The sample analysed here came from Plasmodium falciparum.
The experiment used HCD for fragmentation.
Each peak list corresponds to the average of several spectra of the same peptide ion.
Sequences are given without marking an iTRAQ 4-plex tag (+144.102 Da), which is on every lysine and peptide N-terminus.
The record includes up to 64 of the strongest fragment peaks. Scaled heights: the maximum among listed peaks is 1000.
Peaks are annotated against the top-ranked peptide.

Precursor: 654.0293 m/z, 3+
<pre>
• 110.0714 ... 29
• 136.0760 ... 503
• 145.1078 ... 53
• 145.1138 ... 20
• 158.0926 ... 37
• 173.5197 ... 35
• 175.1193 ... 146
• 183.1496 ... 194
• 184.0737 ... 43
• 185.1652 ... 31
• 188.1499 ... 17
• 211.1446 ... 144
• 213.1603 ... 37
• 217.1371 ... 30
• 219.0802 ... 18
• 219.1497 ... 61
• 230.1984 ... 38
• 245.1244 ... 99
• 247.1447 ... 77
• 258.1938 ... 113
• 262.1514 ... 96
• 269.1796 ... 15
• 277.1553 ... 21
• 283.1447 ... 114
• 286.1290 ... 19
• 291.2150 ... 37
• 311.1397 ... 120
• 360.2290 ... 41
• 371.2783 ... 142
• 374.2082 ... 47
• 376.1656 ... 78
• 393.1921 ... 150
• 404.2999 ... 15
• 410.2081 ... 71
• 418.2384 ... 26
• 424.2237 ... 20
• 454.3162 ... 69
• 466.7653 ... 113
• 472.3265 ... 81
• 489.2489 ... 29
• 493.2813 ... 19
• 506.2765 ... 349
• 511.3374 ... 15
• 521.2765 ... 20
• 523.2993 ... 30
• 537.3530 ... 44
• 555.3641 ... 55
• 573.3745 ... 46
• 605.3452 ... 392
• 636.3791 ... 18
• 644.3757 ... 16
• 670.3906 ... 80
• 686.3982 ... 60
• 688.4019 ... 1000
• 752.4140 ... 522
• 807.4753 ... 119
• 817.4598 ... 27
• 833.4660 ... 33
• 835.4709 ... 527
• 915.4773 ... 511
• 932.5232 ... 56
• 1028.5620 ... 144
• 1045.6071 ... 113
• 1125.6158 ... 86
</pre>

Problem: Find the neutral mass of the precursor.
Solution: Neutral mass: 1959.066 Da; formula: (m/z − 1.00728) × 3.

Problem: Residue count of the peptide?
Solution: It has 15 residues.

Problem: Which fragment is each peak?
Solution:
y(1)	175.12
y(2)	262.15
y(3)	393.19
y(4)	506.28
y(5)	605.35
y(6)	752.41
y(7)	915.48
y(8)	1028.56
y(9)	1125.62
b(1)	258.19
b(2)	371.28
b(3)	472.33
b(4)	573.37
b(5)	688.40
b(6)	835.47
b(7)	932.52
b(8)	1045.61
y(1)-NH3	158.09
y(2)-NH3	245.12
y(3)-NH3	376.17
y(4)-NH3	489.25
b(3)-H2O	454.32
b(4)-H2O	555.36
b(5)-H2O	670.39
b(6)-H2O	817.46
a(1)	230.20
a(6)	807.48
int PL-CO	183.15
int VI-CO	185.17
int PL	211.14
int VI	213.16
int MS	219.08
int FV-CO	219.15
int FV	247.14
int LY	277.16
int YF-CO	283.14
int YF	311.14
int FVI	360.23
int PLY	374.21
int YFV	410.21
int LYF	424.22
int FPLY	521.28
int LYFV	523.30
Imm-Y	136.08
intact tag	145.11

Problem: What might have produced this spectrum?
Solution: IITTDFPLYFVIMSR
Probability: 0.99
Runners-up: nothing close